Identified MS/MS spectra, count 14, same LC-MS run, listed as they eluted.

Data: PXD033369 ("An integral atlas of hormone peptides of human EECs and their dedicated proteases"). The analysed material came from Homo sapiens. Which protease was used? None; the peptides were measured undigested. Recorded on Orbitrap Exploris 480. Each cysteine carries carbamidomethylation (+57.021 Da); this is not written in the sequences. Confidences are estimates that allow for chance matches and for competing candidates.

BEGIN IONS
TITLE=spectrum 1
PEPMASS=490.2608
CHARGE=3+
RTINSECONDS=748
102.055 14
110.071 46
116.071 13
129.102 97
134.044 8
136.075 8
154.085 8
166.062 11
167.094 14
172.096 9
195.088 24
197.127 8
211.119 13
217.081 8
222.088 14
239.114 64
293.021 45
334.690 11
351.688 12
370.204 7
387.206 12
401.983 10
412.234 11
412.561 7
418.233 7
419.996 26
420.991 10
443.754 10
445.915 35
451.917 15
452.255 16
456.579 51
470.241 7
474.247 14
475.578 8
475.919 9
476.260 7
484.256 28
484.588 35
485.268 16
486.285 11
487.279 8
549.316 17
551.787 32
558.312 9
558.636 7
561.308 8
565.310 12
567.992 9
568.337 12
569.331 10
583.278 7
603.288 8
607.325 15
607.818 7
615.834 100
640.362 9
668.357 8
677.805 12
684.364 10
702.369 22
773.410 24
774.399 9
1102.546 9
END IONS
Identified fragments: 134.04 -> y1; 565.31 -> y4; 702.37 -> y5; 351.69 -> y5++; 773.41 -> y6; 387.21 -> y6++; 443.75 -> y7++; 551.79 -> y9++; 615.83 -> y10++; 684.36 -> y11++; 456.58 -> y11+++; 239.11 -> b2; 583.28 -> b5; 607.33 -> y10-NH3++; 211.12 -> a2; 484.26 -> precursor-H2O+++; 484.59 -> precursor-NH3+++; 217.08 -> internal SE; 569.33 -> internal HRFK; 102.06 -> E immonium; 110.07 -> H immonium
Best match: THKSEIAHRFKD 0.99
PTMs: none; Matched intensity: 46%; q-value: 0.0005; Protein's organism: Bos taurus

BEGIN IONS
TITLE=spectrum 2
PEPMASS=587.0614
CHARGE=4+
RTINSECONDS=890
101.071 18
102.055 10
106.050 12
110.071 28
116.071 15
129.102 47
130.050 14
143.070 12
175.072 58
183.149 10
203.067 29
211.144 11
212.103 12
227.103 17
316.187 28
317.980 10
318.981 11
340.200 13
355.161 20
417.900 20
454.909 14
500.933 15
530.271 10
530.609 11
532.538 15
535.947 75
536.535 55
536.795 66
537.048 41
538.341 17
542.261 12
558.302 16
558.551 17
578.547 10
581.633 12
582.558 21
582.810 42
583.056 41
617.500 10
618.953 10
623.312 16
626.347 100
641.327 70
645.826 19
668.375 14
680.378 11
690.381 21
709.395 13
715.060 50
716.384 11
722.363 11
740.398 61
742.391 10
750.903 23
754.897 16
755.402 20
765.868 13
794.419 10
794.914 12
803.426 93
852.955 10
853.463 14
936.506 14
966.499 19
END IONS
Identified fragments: 106.05 -> y1; 316.19 -> y3; 668.38 -> y6; 626.35 -> y11++; 417.90 -> y11+++; 690.38 -> y12++; 754.90 -> y13++; 803.43 -> y14++; 535.95 -> y14+++; 852.96 -> y15++; 715.06 -> y19+++; 558.30 -> y20++++; 203.07 -> b2; 542.26 -> b5; 641.33 -> b6; 740.40 -> b7; 966.50 -> b9; 794.42 -> y14-H2O++; 794.91 -> y14-NH3++; 623.31 -> b6-H2O; 175.07 -> a2; 582.56 -> precursor-H2O++++; 582.81 -> precursor-NH3++++; 183.15 -> internal PI-CO; 211.14 -> internal PI; 212.10 -> internal PN; 227.10 -> internal PE; 340.20 -> internal PNK; 355.16 -> internal PEQ; 101.07 -> Q immonium; 102.06 -> E immonium; 110.07 -> H immonium; 558.55 -> y20++++ M+1; 583.06 -> precursor-NH3++++ M+1; 755.40 -> y13++ M+1; 853.46 -> y15++ M+1
Best match: DSPNKVVPEQPSRKDHSKPIS 0.99
PTMs: none; Matched intensity: 67%; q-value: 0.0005; Protein's organism: Homo sapiens

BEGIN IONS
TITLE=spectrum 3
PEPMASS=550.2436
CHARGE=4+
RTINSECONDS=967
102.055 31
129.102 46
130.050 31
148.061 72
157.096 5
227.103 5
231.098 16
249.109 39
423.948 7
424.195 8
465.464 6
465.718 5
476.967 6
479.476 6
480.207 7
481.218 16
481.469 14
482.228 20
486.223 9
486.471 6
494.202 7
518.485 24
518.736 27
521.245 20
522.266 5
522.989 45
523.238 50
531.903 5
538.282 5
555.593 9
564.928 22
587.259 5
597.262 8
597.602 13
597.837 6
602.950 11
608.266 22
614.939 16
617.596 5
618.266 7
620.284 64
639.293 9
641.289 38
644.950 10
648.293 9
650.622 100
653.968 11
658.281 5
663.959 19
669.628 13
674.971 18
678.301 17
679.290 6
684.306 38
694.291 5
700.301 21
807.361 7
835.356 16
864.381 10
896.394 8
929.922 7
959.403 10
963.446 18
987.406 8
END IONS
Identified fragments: 148.06 -> y1; 249.11 -> y2; 618.27 -> y10++; 700.30 -> y17+++; 157.10 -> b2; 835.36 -> b7; 963.45 -> b8; 482.23 -> b8++; 521.25 -> b13+++; 564.93 -> b14+++; 650.62 -> b16+++; 684.31 -> b17+++; 130.05 -> y1-H2O; 231.10 -> y2-H2O; 129.10 -> a2; 807.36 -> a7; 227.10 -> internal PE; 102.06 -> E immonium
Best match: VGTRCCTKPESERMPCTE 0.90
PTMs: only the fixed ones; Matched intensity: 45%; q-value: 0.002; Protein's organism: Bos taurus

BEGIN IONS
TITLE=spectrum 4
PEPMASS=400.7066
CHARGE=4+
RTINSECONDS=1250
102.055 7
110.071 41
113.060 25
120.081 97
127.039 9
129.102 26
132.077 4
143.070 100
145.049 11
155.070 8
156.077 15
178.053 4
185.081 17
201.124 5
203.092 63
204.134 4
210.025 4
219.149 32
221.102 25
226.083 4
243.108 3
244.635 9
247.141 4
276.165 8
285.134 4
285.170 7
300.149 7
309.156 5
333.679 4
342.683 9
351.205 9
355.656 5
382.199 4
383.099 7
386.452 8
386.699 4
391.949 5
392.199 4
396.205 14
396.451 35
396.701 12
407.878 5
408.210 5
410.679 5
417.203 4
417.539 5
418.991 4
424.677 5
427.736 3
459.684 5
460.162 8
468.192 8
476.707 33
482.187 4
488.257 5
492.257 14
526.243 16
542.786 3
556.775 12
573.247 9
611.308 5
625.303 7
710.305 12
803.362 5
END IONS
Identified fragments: 204.13 -> y2; 351.21 -> y3; 488.26 -> y4; 244.64 -> y4++; 309.16 -> y5++; 803.36 -> y7; 285.17 -> b4++; 342.68 -> b5++; 427.74 -> b7++; 492.26 -> b8++; 556.78 -> b9++; 625.30 -> b10++; 417.20 -> b10+++; 300.15 -> y5-H2O++; 276.17 -> b4-H2O++; 333.68 -> b5-H2O++; 396.21 -> precursor-H2O++++; 396.45 -> precursor-NH3++++; 102.06 -> E immonium; 110.07 -> H immonium; 120.08 -> F immonium; 396.70 -> precursor-NH3++++ M+1; 417.54 -> b10+++ M+1
Best match: HRFKDLGEEHFKG 0.99
PTMs: none; Matched intensity: 38%; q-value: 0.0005; Protein's organism: Bos taurus

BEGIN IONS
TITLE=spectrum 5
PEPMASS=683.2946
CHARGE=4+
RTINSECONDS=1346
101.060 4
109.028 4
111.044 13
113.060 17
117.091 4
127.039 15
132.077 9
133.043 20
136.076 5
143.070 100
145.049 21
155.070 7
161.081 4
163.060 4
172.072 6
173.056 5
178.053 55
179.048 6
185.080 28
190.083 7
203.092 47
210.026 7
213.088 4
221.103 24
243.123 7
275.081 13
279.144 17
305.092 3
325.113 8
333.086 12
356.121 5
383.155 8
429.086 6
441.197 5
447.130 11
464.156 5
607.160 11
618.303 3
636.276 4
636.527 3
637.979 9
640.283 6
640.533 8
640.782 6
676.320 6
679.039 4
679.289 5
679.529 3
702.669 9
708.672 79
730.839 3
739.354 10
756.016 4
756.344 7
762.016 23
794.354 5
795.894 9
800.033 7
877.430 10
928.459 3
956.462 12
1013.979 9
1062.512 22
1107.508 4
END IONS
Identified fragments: 179.05 -> y1; 1107.51 -> y9; 618.30 -> y10++; 739.35 -> y12++; 795.89 -> y13++; 877.43 -> y14++; 956.46 -> y16++; 637.98 -> y16+++; 1013.98 -> y17++; 676.32 -> y17+++; 1062.51 -> y18++; 708.67 -> y18+++; 762.02 -> y19+++; 800.03 -> y20+++; 640.28 -> y21++++; 173.06 -> b2; 333.09 -> b3; 447.13 -> b4; 607.16 -> b5; 730.84 -> y12-NH3++; 305.09 -> a3; 679.04 -> precursor-NH3++++; 133.04 -> C(cam) immonium; 136.08 -> Y immonium; 640.53 -> y21++++ M+1; 640.78 -> y21++++ M+2; 679.29 -> precursor-NH3++++ M+1
Best match: DGCNCPDGTYLNQKGECVRKAQC 0.99
PTMs: only the fixed ones; Matched intensity: 39%; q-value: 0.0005; Protein's organism: Homo sapiens

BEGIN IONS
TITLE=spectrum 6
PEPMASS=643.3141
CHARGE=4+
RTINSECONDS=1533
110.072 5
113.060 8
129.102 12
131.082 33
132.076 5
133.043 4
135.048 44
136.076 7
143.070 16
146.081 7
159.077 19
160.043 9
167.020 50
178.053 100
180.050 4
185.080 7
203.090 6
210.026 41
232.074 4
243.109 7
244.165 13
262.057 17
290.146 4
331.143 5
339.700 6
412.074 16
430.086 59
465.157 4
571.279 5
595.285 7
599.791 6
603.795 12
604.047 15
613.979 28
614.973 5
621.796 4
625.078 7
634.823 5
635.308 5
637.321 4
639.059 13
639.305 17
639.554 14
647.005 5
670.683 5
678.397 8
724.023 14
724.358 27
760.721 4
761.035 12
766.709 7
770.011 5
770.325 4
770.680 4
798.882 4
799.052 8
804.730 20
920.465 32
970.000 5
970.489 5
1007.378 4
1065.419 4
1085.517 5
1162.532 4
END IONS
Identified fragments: 244.17 -> y2; 678.40 -> y6; 339.70 -> y6++; 920.47 -> y16++; 613.98 -> y16+++; 970.00 -> y17++; 647.01 -> y17+++; 670.68 -> y18+++; 1085.52 -> y19++; 724.02 -> y19+++; 766.71 -> y20+++; 804.73 -> y21+++; 603.80 -> y21++++; 159.08 -> b2; 129.10 -> y1-H2O; 131.08 -> a2; 639.06 -> precursor-NH3++++; 331.14 -> internal CAV; 110.07 -> H immonium; 133.04 -> C(cam) immonium; 136.08 -> Y immonium; 604.05 -> y21++++ M+1; 639.31 -> precursor-NH3++++ M+1; 639.55 -> precursor-NH3++++ M+2; 724.36 -> y19+++ M+1
Best match: SANQCAVPAKDRVDCGYPHVTPK 0.90
PTMs: only the fixed ones; Matched intensity: 39%; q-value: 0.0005; Protein's organism: Homo sapiens

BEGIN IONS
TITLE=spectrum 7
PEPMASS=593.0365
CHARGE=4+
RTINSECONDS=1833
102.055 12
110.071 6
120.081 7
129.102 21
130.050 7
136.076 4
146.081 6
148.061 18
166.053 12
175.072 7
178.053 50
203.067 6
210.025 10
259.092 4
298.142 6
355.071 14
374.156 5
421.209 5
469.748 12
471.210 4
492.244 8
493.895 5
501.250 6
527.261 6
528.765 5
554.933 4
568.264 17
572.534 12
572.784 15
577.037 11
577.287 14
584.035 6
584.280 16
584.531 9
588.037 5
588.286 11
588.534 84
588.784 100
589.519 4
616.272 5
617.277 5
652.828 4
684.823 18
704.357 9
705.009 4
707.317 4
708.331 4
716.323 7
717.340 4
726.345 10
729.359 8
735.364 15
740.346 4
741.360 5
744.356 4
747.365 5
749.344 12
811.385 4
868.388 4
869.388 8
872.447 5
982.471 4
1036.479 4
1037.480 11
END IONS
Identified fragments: 166.05 -> y1; 469.75 -> y7++; 527.26 -> y8++; 684.82 -> y10++; 749.34 -> y11++; 747.37 -> y17+++; 259.09 -> b2; 744.36 -> b6; 872.45 -> b7; 501.25 -> b8++; 716.32 -> b11++; 735.36 -> b17+++; 652.83 -> y10-CH4SO++; 717.34 -> y11-CH4SO++; 740.35 -> y11-H2O++; 726.35 -> b6-H2O; 492.24 -> b8-H2O++; 707.32 -> b11-H2O++; 102.06 -> a1; 577.04 -> precursor-CH4SO++++; 588.53 -> precursor-H2O++++; 588.78 -> precursor-NH3++++; 175.07 -> internal DS-CO; 203.07 -> internal DS; 577.29 -> precursor-CH4SO++++ M+1
Best match: EEERLSKEWEDSKRWSKM(ox) 0.90
PTMs: oxidation on M18; Matched intensity: 52%; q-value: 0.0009; Protein's organism: Homo sapiens

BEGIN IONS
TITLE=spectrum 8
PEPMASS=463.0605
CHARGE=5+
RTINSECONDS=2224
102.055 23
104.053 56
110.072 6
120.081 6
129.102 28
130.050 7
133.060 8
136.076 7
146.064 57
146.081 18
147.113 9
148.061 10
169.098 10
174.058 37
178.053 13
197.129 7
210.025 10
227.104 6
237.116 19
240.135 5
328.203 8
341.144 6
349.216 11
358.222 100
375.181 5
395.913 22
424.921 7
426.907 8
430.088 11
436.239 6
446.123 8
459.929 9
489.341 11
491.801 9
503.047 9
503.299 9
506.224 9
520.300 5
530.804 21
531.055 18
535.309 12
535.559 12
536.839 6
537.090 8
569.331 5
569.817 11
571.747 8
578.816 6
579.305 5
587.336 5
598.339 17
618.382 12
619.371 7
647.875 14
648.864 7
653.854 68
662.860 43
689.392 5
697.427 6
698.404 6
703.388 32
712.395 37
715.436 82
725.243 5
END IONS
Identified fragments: 147.11 -> y1; 489.34 -> y4; 618.38 -> y5; 715.44 -> y6; 358.22 -> y6++; 491.80 -> y9++; 328.20 -> y9+++; 174.06 -> b1; 129.10 -> y1-H2O; 697.43 -> y6-H2O; 698.40 -> y6-NH3; 349.22 -> y6-H2O++; 146.06 -> a1; 569.33 -> internal PETLK; 102.06 -> E immonium; 104.05 -> M immonium
Best match: (ac)-MEGVEEKKKEVPAVPETLKK 0.90
PTMs: acetylation on the N-terminus; Matched intensity: 44%; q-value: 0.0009; Protein's organism: Homo sapiens

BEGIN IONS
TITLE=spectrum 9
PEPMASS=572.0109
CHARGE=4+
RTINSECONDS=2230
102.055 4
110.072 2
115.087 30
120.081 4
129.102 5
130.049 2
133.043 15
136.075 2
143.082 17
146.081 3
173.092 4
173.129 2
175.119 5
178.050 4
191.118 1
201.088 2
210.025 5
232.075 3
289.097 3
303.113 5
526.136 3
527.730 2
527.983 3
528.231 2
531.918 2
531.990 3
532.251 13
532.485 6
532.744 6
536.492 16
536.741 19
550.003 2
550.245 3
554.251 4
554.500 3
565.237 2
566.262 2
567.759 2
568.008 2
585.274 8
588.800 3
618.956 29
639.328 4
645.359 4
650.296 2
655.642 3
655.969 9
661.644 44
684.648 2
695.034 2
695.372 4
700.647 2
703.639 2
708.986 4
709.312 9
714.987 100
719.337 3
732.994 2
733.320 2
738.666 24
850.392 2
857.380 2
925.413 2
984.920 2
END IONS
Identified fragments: 175.12 -> y1; 565.24 -> y4; 850.39 -> y6; 588.80 -> y9++; 639.33 -> y10++; 719.34 -> y11++; 585.27 -> y13+++; 618.96 -> y14+++; 661.64 -> y15+++; 714.99 -> y16+++; 536.49 -> y16++++; 738.67 -> y17+++; 554.25 -> y17++++; 143.08 -> b2; 303.11 -> b3; 709.31 -> b12-H2O++; 115.09 -> a2; 567.76 -> precursor-NH3++++; 232.08 -> internal AC; 289.10 -> internal CQ; 102.06 -> E immonium; 133.04 -> C(cam) immonium; 536.74 -> y16++++ M+1; 554.50 -> y17++++ M+1; 568.01 -> precursor-NH3++++ M+1
Best match: AACQTCRCTLGRWVCTER 0.99
PTMs: only the fixed ones; Matched intensity: 74%; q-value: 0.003; Protein's organism: Homo sapiens

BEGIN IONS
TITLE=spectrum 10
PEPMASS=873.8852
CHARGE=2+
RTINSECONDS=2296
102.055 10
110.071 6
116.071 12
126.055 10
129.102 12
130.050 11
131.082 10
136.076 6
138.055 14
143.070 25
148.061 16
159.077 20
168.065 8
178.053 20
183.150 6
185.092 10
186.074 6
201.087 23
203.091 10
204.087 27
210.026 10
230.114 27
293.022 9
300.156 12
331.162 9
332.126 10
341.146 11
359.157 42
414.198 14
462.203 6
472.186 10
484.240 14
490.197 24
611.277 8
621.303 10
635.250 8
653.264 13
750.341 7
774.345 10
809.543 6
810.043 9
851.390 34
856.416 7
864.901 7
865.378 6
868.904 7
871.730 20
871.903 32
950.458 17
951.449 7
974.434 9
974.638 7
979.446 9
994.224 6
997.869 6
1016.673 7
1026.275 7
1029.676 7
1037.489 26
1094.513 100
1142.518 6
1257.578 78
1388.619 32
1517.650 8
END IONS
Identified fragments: 116.07 -> y1; 300.16 -> y3; 484.24 -> y5; 621.30 -> y6; 750.34 -> y7; 851.39 -> y8; 950.46 -> y9; 1037.49 -> y10; 1094.51 -> y11; 1257.58 -> y12; 1388.62 -> y13; 1517.65 -> y14; 159.08 -> b2; 230.11 -> b3; 359.16 -> b4; 490.20 -> b5; 653.26 -> b6; 185.09 -> y2-H2O; 341.15 -> b4-H2O; 472.19 -> b5-H2O; 635.25 -> b6-H2O; 131.08 -> a2; 331.16 -> a4; 462.20 -> a5; 865.38 -> precursor-NH3++; 201.09 -> internal AE; 332.13 -> internal AEM; 102.06 -> E immonium; 110.07 -> H immonium; 136.08 -> Y immonium
Best match: SAAEMYGSVTEHPSPSP 0.99
PTMs: none; Matched intensity: 62%; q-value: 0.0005; Protein's organism: Homo sapiens

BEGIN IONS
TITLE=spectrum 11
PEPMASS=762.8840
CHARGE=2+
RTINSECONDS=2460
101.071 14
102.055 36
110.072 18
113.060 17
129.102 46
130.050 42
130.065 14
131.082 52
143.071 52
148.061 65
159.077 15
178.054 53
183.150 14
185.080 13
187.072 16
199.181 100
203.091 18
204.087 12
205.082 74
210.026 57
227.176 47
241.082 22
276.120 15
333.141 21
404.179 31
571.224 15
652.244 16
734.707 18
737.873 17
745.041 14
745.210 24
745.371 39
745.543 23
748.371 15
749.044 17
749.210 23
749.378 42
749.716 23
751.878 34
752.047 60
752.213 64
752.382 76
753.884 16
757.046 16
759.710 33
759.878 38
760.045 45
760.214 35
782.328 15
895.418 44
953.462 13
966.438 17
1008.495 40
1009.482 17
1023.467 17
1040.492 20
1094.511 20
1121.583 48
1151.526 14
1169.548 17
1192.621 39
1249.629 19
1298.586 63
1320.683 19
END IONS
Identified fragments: 148.06 -> y1; 205.08 -> y2; 276.12 -> y3; 333.14 -> y4; 404.18 -> y5; 953.46 -> y10; 1040.49 -> y11; 1169.55 -> y12; 1298.59 -> y13; 227.18 -> b2; 895.42 -> b8; 1008.50 -> b9; 1121.58 -> b10; 1192.62 -> b11; 1320.68 -> b13; 130.05 -> y1-H2O; 187.07 -> y2-H2O; 1151.53 -> y12-H2O; 199.18 -> a2; 753.88 -> precursor-H2O++; 102.06 -> E immonium; 110.07 -> H immonium
Best match: IIEESGEHIIAGAGE 0.99
PTMs: none; Matched intensity: 40%; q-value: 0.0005; Protein's organism: Homo sapiens

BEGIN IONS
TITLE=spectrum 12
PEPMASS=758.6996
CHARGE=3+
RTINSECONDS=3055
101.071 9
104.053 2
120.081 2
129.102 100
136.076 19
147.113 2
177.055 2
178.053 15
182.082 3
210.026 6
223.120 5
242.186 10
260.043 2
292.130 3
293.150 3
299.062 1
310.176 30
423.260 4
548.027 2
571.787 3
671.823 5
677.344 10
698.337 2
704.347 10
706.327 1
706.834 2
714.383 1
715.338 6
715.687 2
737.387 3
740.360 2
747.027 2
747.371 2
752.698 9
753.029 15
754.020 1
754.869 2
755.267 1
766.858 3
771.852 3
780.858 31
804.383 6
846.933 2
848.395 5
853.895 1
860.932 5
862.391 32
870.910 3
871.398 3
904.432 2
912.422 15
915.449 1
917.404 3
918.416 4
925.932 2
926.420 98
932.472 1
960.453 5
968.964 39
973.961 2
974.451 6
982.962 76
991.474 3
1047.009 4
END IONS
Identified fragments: 182.08 -> y1; 310.18 -> y2; 423.26 -> y3; 714.38 -> y5; 677.34 -> y17+++; 715.69 -> y18+++; 571.79 -> b10++; 671.82 -> b12++; 715.34 -> b13++; 780.86 -> b14++; 862.39 -> b15++; 926.42 -> b16++; 982.96 -> b17++; 1047.01 -> b18++; 293.15 -> y2-NH3; 706.33 -> b13-H2O++; 771.85 -> b14-H2O++; 973.96 -> b17-H2O++; 974.45 -> b17-NH3++; 752.70 -> precursor-H2O+++; 753.03 -> precursor-NH3+++; 242.19 -> internal IK; 292.13 -> internal YQ; 101.07 -> Q immonium; 104.05 -> M immonium; 136.08 -> Y immonium; 706.83 -> b13-H2O++ M+1
Best match: EDIANRSRAEAESMYQIKY 0.90
PTMs: none; Matched intensity: 59%; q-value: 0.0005; Protein's organism: Homo sapiens

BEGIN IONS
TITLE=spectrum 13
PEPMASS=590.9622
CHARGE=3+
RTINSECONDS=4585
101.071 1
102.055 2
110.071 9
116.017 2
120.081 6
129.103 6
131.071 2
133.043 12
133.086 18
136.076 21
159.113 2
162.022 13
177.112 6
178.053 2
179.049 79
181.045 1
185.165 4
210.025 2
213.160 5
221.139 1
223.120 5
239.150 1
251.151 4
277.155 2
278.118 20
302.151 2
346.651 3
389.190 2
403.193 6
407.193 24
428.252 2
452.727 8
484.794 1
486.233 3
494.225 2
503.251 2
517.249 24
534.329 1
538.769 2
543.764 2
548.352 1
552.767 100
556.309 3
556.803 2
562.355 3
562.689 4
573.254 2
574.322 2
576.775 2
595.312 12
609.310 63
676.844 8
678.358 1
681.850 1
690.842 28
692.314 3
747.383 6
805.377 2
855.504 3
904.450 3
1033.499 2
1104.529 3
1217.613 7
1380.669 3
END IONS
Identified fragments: 179.05 -> y1; 278.12 -> y2; 251.15 -> b2; 346.65 -> b6++; 805.38 -> b7; 403.19 -> b7++; 904.45 -> b8; 452.73 -> b8++; 1033.50 -> b9; 517.25 -> b9++; 1104.53 -> b10; 552.77 -> b10++; 1217.61 -> b11; 609.31 -> b11++; 1380.67 -> b12; 690.84 -> b12++; 747.38 -> b13++; 543.76 -> b10-H2O++; 185.17 -> internal LV-CO; 213.16 -> internal LV; 277.16 -> internal LY; 102.06 -> E immonium; 110.07 -> H immonium; 133.04 -> C(cam) immonium; 136.08 -> Y immonium
Best match: HLCGSHLVEALYLVC 0.99
PTMs: only the fixed ones; Matched intensity: 73%; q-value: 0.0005

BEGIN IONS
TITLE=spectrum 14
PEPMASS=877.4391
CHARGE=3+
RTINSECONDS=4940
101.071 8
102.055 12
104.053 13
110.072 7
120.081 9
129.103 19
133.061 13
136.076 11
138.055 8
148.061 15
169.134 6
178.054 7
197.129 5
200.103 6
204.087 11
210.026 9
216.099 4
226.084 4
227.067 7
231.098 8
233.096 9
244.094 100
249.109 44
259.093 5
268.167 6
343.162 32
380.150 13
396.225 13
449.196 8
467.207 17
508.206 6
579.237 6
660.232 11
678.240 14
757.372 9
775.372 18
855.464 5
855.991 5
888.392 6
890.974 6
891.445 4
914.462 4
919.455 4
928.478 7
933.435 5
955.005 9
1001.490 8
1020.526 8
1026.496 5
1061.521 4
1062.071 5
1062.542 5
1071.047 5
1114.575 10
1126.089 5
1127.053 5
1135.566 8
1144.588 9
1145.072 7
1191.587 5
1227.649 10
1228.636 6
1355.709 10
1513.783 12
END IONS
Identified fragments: 148.06 -> y1; 249.11 -> y2; 380.15 -> y3; 508.21 -> y4; 579.24 -> y5; 775.37 -> y7; 933.44 -> y9; 1144.59 -> y21++; 244.09 -> b2; 343.16 -> b3; 928.48 -> b17++; 1126.09 -> b21++; 1191.59 -> b22++; 231.10 -> y2-H2O; 914.46 -> y17-H2O++; 1135.57 -> y21-H2O++; 226.08 -> b2-H2O; 227.07 -> b2-NH3; 919.46 -> b17-H2O++; 216.10 -> a2; 169.13 -> internal VP-CO; 197.13 -> internal VP; 200.10 -> internal AQ; 233.10 -> internal MT; 268.17 -> internal PVA; 396.23 -> internal PVAQ; 101.07 -> Q immonium; 102.06 -> E immonium; 104.05 -> M immonium
Best match: DQVPDTESETKILLQGTPVAQMTE 0.90
PTMs: none; Matched intensity: 57%; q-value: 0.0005; Protein's organism: Bos taurus